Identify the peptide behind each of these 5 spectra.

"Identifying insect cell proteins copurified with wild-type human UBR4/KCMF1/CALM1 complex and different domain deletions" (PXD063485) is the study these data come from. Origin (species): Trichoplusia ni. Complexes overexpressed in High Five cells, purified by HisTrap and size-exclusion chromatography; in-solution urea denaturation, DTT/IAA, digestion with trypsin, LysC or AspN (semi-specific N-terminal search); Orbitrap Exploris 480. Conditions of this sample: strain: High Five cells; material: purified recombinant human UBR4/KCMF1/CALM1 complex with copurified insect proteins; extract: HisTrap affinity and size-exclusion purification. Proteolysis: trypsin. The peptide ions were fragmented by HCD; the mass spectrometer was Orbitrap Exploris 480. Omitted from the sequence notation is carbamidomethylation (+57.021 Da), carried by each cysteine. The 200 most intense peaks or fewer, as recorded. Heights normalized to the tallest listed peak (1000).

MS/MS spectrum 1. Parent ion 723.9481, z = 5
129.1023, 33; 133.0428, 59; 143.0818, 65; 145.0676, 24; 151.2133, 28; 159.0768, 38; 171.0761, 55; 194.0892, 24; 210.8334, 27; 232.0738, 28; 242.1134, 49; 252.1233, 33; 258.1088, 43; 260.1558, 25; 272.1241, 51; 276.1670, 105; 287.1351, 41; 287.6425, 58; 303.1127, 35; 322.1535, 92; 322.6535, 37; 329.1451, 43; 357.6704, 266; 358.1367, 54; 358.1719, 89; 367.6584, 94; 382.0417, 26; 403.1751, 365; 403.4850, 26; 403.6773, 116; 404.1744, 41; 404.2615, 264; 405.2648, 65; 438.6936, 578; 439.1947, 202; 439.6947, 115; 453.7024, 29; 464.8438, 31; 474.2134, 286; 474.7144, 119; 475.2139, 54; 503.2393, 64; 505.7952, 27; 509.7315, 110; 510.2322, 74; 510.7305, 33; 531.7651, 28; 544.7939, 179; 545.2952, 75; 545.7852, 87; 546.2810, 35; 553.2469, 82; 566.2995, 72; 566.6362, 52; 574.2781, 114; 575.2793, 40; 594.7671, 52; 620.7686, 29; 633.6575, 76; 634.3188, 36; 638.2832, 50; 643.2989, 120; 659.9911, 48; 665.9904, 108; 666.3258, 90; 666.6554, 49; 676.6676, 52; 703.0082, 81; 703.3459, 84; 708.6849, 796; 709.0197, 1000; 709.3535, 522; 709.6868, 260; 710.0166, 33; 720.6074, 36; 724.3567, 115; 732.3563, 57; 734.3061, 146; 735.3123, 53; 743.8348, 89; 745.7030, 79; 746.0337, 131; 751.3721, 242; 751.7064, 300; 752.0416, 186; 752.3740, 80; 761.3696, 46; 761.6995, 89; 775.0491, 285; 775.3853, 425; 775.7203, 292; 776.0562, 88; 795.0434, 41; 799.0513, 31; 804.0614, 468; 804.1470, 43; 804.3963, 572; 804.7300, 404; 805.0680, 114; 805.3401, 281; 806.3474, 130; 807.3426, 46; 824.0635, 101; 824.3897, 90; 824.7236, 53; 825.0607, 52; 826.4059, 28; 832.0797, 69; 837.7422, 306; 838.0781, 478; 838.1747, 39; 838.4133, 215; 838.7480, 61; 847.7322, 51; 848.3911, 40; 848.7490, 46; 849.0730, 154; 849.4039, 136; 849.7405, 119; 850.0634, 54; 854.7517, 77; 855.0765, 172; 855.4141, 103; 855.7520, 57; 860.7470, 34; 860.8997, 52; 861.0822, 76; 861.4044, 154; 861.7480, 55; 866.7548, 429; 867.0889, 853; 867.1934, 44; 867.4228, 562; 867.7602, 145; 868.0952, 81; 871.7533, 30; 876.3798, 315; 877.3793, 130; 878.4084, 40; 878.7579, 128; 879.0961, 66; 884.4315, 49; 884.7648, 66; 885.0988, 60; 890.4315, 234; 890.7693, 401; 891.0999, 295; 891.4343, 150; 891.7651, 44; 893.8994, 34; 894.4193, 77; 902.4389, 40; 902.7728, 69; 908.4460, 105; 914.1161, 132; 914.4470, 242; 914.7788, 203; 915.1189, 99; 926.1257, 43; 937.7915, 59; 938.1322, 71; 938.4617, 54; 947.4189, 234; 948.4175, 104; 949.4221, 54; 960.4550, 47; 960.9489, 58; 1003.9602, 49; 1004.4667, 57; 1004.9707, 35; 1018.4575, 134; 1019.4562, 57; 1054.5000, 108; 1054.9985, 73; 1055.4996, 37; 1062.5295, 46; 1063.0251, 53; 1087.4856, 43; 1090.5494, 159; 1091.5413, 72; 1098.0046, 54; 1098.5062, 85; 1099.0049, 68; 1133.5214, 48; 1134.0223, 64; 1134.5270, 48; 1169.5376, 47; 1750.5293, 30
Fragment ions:
- 404.2615: y3 +TRK
- 544.7939: y10^2
- 1062.5295: y19^2
- 708.6849: y19^3
- 751.3721: y20^3 +Q
- 775.0491: y21^3 +A
- 804.0614: y22^3 +S
- 837.7422: y23^3 +T
- 866.7548: y24^3 +S
- 890.4315: y25^3 +A
- 914.1161: y26^3 +A
- 937.7915: y27^3 +A
- 503.2393: b4
- 252.1233: b4^2
- 574.2781: b5 +A
- 287.6425: b5^2
- 734.3061: b6 +C
- 367.6584: b6^2
- 805.3401: b7 +A
- 403.1751: b7^2
- 876.3798: b8 +A
- 438.6936: b8^2
- 947.4189: b9 +A
- 474.2134: b9^2
- 1018.4575: b10 +A
- 509.7315: b10^2
- 553.2469: b11^2 +S
- 1087.4856: b21^2
- 129.1023: y1-H2O
- 594.7671: b12-H2O^2
- 638.2832: b13-H2O^2
- 546.2810: a5
- 848.3911: a8
- 143.0818: int(AA)
- 159.0768: int(AS)
- 232.0738: int(AC)
- 287.1351: int(SAQ)
- 303.1127: int(ACA)
- 133.0428: C(cam) immonium
- 403.6773: b7^2+i
- 405.2648: y3+i
- 439.1947: b8^2+i
- 439.6947: b8^2+2i
- 474.7144: b9^2+i
- 475.2139: b9^2+2i
- 510.2322: b10^2+i
- 510.7305: b10^2+2i
- 545.2952: y10^2+i
- 575.2793: b5+i
- 709.0197: y19^3+i
- 709.3535: y19^3+2i
- 709.6868: y19^3+3i
- 735.3123: b6+i
- 751.7064: y20^3+i
- 752.0416: y20^3+2i
- 752.3740: y20^3+3i
- 775.3853: y21^3+i
- 775.7203: y21^3+2i
- 776.0562: y21^3+3i
- 804.3963: y22^3+i
- 804.7300: y22^3+2i
- 805.0680: y22^3+3i
- 806.3474: b7+i
- 838.0781: y23^3+i
- 838.4133: y23^3+2i
- 838.7480: y23^3+3i
- 867.0889: y24^3+i
- 867.4228: y24^3+2i
- 867.7602: y24^3+3i
- 877.3793: b8+i
- 890.7693: y25^3+i
- 891.0999: y25^3+2i
- 891.4343: y25^3+3i
- 914.4470: y26^3+i
- 914.7788: y26^3+2i
- 915.1189: y26^3+3i
- 938.1322: y27^3+i
- 938.4617: y27^3+2i
- 948.4175: b9+i
- 949.4221: b9+2i
- 1019.4562: b10+i
- 1063.0251: y19^2+i
Assignment: RSCVACAAAASTSAQPESDRPQPEPASARSDTRK - probable, 90%
Precursor error: +3.5 ppm | Matched intensity: 70% | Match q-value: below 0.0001

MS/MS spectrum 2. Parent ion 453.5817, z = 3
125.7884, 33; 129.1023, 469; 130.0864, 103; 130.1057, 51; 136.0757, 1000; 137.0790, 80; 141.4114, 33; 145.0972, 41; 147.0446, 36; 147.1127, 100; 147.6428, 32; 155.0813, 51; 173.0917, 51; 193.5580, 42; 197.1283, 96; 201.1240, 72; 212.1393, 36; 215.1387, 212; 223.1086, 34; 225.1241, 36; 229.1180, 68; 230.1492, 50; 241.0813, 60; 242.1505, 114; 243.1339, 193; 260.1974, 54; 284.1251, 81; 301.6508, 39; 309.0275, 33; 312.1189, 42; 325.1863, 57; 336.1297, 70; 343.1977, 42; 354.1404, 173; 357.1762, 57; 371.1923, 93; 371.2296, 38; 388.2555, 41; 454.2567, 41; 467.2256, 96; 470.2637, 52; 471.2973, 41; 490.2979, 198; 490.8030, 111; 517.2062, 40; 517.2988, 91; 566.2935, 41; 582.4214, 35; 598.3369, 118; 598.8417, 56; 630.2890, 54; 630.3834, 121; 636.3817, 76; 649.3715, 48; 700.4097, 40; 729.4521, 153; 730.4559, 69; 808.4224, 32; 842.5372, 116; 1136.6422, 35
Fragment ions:
- 147.1127: y1 +K
- 260.1974: y2 +L
- 388.2555: y3 +Q
- 517.2988: y4 +E
- 630.3834: y5 +L
- 729.4521: y6 +V
- 842.5372: y7 +L
- 490.2979: y8^2 +H
- 598.3369: y10^2 +SE
- 517.2062: b4
- 630.2890: b5 +L
- 129.1023: y1-H2O
- 130.0864: y1-NH3
- 371.2296: y3-NH3
- 223.1086: a2
- 215.1387: int(LE-CO)
- 225.1241: int(LE-H2O)
- 242.1505: int(QL)
- 243.1339: int(LE)
- 336.1297: int(SEH-H2O)
- 354.1404: int(SEH)
- 371.1923: int(LEQ)
- 467.2256: int(SEHL)
- 470.2637: int(VLEQ)
- 136.0757: Y immonium
- 130.1057: y1-H2O+i
- 137.0790: Y immonium+i
- 490.8030: y8^2+i
- 598.8417: y10^2+i
- 730.4559: y6+i
Assignment: YSEHLVLEQLK - confident, 99%
Precursor error: -0.7 ppm | Matched intensity: 74% | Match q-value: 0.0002

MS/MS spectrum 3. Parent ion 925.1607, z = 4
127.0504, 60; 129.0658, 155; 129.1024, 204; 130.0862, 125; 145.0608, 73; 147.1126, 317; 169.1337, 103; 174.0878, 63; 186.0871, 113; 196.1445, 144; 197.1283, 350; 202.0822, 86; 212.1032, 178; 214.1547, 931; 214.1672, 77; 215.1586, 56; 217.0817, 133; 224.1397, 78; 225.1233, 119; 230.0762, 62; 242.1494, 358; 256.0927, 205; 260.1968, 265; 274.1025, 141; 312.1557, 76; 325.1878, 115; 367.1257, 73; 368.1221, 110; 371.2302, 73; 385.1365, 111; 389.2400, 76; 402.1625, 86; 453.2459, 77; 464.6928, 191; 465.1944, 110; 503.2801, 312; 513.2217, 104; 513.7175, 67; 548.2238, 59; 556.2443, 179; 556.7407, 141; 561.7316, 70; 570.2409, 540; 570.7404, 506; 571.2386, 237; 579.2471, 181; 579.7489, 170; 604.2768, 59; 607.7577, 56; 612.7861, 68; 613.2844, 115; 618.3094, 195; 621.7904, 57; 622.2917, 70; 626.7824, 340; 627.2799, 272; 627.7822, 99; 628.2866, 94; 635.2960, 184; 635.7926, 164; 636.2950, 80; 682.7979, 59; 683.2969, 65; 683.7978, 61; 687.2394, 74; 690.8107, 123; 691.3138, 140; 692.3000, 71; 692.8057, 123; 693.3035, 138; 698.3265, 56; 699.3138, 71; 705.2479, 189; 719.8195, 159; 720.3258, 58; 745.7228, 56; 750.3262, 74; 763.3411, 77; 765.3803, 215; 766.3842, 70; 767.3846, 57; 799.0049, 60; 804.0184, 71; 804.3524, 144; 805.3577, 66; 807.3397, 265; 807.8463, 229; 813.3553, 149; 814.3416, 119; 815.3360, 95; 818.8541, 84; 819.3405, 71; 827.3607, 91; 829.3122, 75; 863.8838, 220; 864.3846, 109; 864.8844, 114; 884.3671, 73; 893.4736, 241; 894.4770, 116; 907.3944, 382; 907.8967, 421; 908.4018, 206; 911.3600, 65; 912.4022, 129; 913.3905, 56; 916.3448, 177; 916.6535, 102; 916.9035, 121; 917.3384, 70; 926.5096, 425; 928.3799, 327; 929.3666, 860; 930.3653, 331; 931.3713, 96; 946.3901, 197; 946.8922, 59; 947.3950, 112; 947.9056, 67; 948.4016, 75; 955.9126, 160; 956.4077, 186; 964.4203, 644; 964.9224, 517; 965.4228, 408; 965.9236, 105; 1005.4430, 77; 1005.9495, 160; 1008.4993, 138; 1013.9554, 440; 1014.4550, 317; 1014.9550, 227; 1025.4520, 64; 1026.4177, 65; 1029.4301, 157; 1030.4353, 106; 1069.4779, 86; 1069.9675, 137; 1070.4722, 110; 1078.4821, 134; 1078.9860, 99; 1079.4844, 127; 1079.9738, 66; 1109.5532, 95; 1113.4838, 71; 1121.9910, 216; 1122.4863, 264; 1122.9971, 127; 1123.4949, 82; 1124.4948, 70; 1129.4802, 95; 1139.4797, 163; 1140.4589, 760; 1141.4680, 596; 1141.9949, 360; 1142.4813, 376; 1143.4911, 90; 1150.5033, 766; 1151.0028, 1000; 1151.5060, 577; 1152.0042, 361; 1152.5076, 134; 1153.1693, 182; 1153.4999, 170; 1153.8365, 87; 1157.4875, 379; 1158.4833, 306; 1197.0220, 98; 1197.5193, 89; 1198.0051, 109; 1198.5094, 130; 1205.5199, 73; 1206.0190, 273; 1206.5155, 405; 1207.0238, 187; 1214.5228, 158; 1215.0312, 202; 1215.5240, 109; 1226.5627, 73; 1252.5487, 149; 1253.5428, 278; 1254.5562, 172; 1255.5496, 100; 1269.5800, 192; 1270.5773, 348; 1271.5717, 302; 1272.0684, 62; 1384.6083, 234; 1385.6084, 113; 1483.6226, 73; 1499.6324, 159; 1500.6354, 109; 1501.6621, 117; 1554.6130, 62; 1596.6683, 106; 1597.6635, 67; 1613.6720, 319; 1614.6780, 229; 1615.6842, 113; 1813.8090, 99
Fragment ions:
- 147.1126: y1 +K
- 260.1968: y2 +I
- 389.2400: y3 +E
- 503.2801: y4 +N
- 618.3094: y5 +D
- 765.3803: y6 +F
- 893.4736: y7 +K
- 1008.4993: y8 +D
- 1109.5532: y9 +T
- 1269.5800: y10 +C
- 635.2960: y10^2
- 1384.6083: y11 +D
- 692.8057: y11^2
- 1499.6324: y12 +D
- 750.3262: y12^2
- 1613.6720: y13 +N
- 807.3397: y13^2
- 863.8838: y14^2 +L
- 907.3944: y15^2 +S
- 964.4203: y16^2 +N
- 1013.9554: y17^2 +V
- 1078.4821: y18^2 +E
- 1121.9910: y19^2 +S
- 1150.5033: y20^2 +G
- 1214.5228: y21^2 +Q
- 242.1494: b2 +QI
- 946.3901: b8
- 1157.4875: b10 +PN
- 579.2471: b10^2
- 1270.5773: b11 +L
- 129.1024: y1-H2O
- 130.0862: y1-NH3
- 371.2302: y3-H2O
- 955.9126: y16-NH3^2
- 1005.4430: y17-NH3^2
- 1069.4779: y18-H2O^2
- 1069.9675: y18-NH3^2
- 1113.4838: y19-NH3^2
- 1141.9949: y20-NH3^2
- 1205.5199: y21-H2O^2
- 224.1397: b2-H2O
- 225.1233: b2-NH3
- 312.1557: b3-NH3
- 698.3265: b6-H2O
- 699.3138: b6-NH3
- 813.3553: b7-H2O
- 814.3416: b7-NH3
- 928.3799: b8-H2O
- 929.3666: b8-NH3
- 464.6928: b8-H2O^2
- 1026.4177: b9-NH3
- 513.2217: b9-H2O^2
- 1139.4797: b10-H2O
- 1140.4589: b10-NH3
- 570.2409: b10-H2O^2
- 1252.5487: b11-H2O
- 1253.5428: b11-NH3
- 626.7824: b11-H2O^2
- 690.8107: b12-H2O^2
- 719.8195: b13-NH3^2
- 827.3607: b15-H2O^2
- 1206.0190: b22-H2O^2
- 214.1547: a2
- 127.0504: int(GS-H2O)
- 145.0608: int(GS)
- 174.0878: int(NS-CO)
- 186.0871: int(QG)
- 202.0822: int(NS)
- 212.1032: int(PN)
- 217.0817: int(SE)
- 230.0762: int(ND)
- 256.0927: int(GSE-H2O)
- 274.1025: int(GSE)
- 325.1878: int(PNL)
- 368.1221: int(HDD)
- 402.1625: int(QGSE)
- 453.2459: int(PNLQ)
- 215.1586: a2+i
- 465.1944: b8-H2O^2+i
- 570.7404: b10-H2O^2+i
- 571.2386: b10-H2O^2+2i
- 579.7489: b10^2+i
- 627.2799: b11-H2O^2+i
- 627.7822: b11-H2O^2+2i
- 628.2866: b11-H2O^2+3i
- 635.7926: y10^2+i
- 636.2950: y10^2+2i
- 691.3138: b12-H2O^2+i
- 693.3035: y11^2+i
- 720.3258: b13-NH3^2+i
- 766.3842: y6+i
- 767.3846: y6+2i
- 807.8463: y13^2+i
- 864.3846: y14^2+i
- 864.8844: y14^2+2i
- 894.4770: y7+i
- 907.8967: y15^2+i
- 908.4018: y15^2+2i
- 930.3653: b8-NH3+i
- 931.3713: b8-NH3+2i
- 947.3950: b8+i
- 948.4016: b8+2i
- 956.4077: y16-NH3^2+i
- 964.9224: y16^2+i
- 965.4228: y16^2+2i
- 965.9236: y16^2+3i
- 1005.9495: y17-NH3^2+i
- 1014.4550: y17^2+i
- 1014.9550: y17^2+2i
- 1070.4722: y18-NH3^2+i
- 1078.9860: y18^2+i
- 1079.4844: y18^2+2i
- 1122.4863: y19^2+i
- 1122.9971: y19^2+2i
- 1123.4949: y19^2+3i
- 1141.4680: b10-NH3+i
- 1142.4813: b10-NH3+2i
- 1143.4911: b10-NH3+3i
- 1151.0028: y20^2+i
- 1151.5060: y20^2+2i
- 1152.0042: y20^2+3i
- 1158.4833: b10+i
- 1206.5155: b22-H2O^2+i
- 1207.0238: b22-H2O^2+2i
- 1215.0312: y21^2+i
- 1215.5240: y21^2+2i
- 1254.5562: b11-NH3+i
- 1255.5496: b11-NH3+2i
- 1271.5717: b11+i
- 1385.6084: y11+i
- 1500.6354: y12+i
- 1614.6780: y13+i
- 1615.6842: y13+2i
Assignment: QISSYHDDPNLQGSEVNSLNDDCTDKFDNEIK - confident, 99%
Precursor error: +0.4 ppm | Matched intensity: 81% | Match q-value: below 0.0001

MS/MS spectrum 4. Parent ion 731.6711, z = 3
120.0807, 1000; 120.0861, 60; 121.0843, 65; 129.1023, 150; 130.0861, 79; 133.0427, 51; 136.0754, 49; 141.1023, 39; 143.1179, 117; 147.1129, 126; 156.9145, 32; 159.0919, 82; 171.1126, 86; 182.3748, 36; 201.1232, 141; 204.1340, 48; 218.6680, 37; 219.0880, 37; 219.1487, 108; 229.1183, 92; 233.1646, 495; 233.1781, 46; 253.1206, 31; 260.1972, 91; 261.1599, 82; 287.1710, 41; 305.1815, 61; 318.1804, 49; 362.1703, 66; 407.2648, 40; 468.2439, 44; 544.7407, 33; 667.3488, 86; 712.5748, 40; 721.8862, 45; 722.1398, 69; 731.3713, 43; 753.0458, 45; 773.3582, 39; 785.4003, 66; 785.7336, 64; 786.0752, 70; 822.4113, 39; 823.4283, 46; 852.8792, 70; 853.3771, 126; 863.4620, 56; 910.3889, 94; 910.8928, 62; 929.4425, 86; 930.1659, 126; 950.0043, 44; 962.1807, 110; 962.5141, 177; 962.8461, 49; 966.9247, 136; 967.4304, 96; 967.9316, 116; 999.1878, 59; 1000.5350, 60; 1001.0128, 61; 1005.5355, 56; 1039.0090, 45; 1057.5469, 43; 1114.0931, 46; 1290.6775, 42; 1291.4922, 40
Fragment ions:
- 147.1129: y1 +K
- 260.1972: y2 +I
- 407.2648: y3 +F
- 204.1340: y3^2
- 667.3488: y5 +ME
- 929.4425: y7 +FD
- 1057.5469: y8 +K
- 852.8792: y13^2
- 910.3889: y14^2 +D
- 966.9247: y15^2 +L
- 261.1599: b2 +FL
- 129.1023: y1-H2O
- 130.0861: y1-NH3
- 233.1646: a2
- 201.1232: int(LD-CO)
- 229.1183: int(LD)
- 120.0807: F immonium
- 133.0427: C(cam) immonium
- 159.0919: W immonium
- 121.0843: F immonium+i
- 853.3771: y13^2+i
- 910.8928: y14^2+i
- 967.4304: y15^2+i
- 967.9316: y15^2+2i
Assignment: FLLDCGWDEKFDMEFIK - confident, 99%
Precursor error: -2.0 ppm | Matched intensity: 58% | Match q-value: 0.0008

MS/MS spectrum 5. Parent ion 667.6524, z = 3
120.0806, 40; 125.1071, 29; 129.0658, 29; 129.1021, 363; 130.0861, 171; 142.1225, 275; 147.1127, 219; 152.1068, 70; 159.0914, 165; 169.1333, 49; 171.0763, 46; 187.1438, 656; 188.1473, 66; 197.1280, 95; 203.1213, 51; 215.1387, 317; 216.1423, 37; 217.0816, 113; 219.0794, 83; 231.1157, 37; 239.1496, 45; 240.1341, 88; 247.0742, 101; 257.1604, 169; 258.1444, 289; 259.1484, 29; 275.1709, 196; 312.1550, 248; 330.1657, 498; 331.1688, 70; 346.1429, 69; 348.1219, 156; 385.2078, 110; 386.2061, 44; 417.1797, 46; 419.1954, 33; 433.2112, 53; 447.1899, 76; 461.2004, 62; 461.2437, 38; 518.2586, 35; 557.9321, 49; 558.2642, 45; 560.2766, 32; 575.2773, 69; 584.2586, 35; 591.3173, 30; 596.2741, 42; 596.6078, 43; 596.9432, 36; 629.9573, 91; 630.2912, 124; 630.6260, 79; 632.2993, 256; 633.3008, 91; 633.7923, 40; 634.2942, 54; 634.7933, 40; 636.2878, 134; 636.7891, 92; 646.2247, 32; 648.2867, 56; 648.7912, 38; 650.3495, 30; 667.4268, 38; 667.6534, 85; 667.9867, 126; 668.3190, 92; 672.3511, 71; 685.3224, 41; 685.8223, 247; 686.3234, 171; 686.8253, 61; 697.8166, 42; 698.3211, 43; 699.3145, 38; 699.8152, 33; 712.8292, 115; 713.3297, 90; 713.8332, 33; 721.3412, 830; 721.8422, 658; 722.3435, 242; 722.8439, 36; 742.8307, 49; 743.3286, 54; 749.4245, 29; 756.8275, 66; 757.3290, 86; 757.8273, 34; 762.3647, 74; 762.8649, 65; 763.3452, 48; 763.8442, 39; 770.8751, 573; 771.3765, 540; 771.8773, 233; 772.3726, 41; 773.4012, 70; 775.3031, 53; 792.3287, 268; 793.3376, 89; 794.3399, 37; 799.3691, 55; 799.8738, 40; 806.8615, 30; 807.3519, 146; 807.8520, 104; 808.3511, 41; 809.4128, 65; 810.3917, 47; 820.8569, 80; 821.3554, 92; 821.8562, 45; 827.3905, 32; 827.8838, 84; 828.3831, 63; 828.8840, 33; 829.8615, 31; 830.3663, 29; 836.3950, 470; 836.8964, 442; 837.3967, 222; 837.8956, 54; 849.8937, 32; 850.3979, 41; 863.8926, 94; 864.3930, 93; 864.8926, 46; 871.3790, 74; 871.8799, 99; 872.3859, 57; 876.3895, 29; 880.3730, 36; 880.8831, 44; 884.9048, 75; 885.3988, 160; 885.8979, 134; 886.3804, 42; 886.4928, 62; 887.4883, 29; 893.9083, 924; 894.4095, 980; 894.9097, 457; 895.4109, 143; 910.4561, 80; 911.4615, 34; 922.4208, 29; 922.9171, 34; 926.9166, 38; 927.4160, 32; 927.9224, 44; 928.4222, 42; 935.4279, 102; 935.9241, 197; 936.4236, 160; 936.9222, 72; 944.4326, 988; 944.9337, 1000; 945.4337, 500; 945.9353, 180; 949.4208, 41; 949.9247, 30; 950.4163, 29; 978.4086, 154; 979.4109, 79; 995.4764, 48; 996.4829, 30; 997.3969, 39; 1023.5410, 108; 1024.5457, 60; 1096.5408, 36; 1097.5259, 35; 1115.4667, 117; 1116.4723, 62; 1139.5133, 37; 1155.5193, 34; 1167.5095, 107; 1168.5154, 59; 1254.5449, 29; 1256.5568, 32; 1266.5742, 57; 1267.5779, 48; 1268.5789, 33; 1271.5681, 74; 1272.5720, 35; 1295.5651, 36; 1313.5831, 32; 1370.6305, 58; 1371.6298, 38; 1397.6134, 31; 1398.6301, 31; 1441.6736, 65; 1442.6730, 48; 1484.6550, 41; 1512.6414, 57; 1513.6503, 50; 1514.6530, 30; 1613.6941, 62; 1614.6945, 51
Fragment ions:
- 147.1127: y1 +K
- 275.1709: y2 +Q
- 518.2586: y5 +GGE
- 575.2773: y6 +G
- 632.2993: y7 +G
- 792.3287: y8 +C
- 978.4086: y9 +W
- 1115.4667: y10 +H
- 1271.5681: y11 +R
- 636.2878: y11^2
- 1370.6305: y12 +V
- 685.8223: y12^2
- 1441.6736: y13 +A
- 721.3412: y13^2
- 836.3950: y15^2 +MV
- 557.9321: y15^3
- 893.9083: y16^2 +D
- 596.2741: y16^3
- 944.4326: y17^2 +T
- 629.9573: y17^3
- 215.1387: b2 +IT
- 330.1657: b3 +D
- 560.2766: b5 +MV
- 1023.5410: b9
- 685.3224: b11^2 +WC
- 799.3691: b15^2
- 863.8926: b16^2 +E
- 927.9224: b17^2 +Q
- 129.1021: y1-H2O
- 130.0861: y1-NH3
- 257.1604: y2-H2O
- 258.1444: y2-NH3
- 386.2061: y3-H2O
- 775.3031: y8-NH3
- 1254.5449: y11-NH3
- 712.8292: y13-NH3^2
- 762.3647: y14-NH3^2
- 827.3905: y15-H2O^2
- 827.8838: y15-NH3^2
- 884.9048: y16-H2O^2
- 885.3988: y16-NH3^2
- 935.4279: y17-H2O^2
- 935.9241: y17-NH3^2
- 197.1280: b2-H2O
- 312.1550: b3-H2O
- 187.1438: a2
- 667.6534: parent^3
- 203.1213: int(MV-CO)
- 217.0816: int(TD)
- 219.0794: int(DM-CO)
- 231.1157: int(MV)
- 247.0742: int(DM)
- 346.1429: int(DMV)
- 348.1219: int(TDM)
- 417.1797: int(DMVA)
- 447.1899: int(TDMV)
- 159.0914: W immonium
- 188.1473: a2+i
- 216.1423: b2+i
- 259.1484: y2-NH3+i
- 331.1688: b3+i
- 558.2642: y15^3+i
- 596.6078: y16^3+i
- 596.9432: y16^3+2i
- 630.2912: y17^3+i
- 630.6260: y17^3+2i
- 633.3008: y7+i
- 636.7891: y11^2+i
- 667.9867: parent^3+i
- 668.3190: parent^3+2i
- 686.3234: y12^2+i
- 686.8253: y12^2+2i
- 713.3297: y13-NH3^2+i
- 713.8332: y13-NH3^2+2i
- 721.8422: y13^2+i
- 722.3435: y13^2+2i
- 722.8439: y13^2+3i
- 762.8649: y14-NH3^2+i
- 793.3376: y8+i
- 794.3399: y8+2i
- 799.8738: b15^2+i
- 828.3831: y15-NH3^2+i
- 828.8840: y15-NH3^2+2i
- 836.8964: y15^2+i
- 837.3967: y15^2+2i
- 837.8956: y15^2+3i
- 864.3930: b16^2+i
- 864.8926: b16^2+2i
- 885.8979: y16-NH3^2+i
- 894.4095: y16^2+i
- 894.9097: y16^2+2i
- 895.4109: y16^2+3i
- 928.4222: b17^2+i
- 936.4236: y17-NH3^2+i
- 936.9222: y17-NH3^2+2i
- 944.9337: y17^2+i
- 945.4337: y17^2+2i
- 945.9353: y17^2+3i
- 979.4109: y9+i
- 1024.5457: b9+i
- 1116.4723: y10+i
- 1272.5720: y11+i
- 1371.6298: y12+i
- 1442.6730: y13+i
Assignment: ITDMVAVRHWCGGGGEQK - confident, 99%
Precursor error: -0.1 ppm | Matched intensity: 75% | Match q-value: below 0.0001